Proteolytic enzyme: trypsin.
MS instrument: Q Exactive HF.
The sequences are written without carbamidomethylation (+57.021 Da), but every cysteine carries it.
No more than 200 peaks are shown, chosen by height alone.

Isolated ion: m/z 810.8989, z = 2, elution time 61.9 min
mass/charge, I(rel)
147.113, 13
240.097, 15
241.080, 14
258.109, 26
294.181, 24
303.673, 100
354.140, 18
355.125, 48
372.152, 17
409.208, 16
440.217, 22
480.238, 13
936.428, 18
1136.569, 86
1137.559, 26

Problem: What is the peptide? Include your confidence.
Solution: QENISLEQAQADFK (high)

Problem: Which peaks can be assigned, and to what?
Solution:
- y1, 147.113
- y2, 294.181
- y3, 409.208
- y4, 480.238
- y8, 936.428
- y10, 1136.569
- b2, 258.109
- b3, 372.152
- b2-H2O, 240.097
- b2-NH3, 241.080
- b3-H2O, 354.140
- b3-NH3, 355.125

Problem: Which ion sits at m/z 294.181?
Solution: You are looking at y2 at m/z 294.181, which corresponds to the last 2 residues (FK), charge 1+.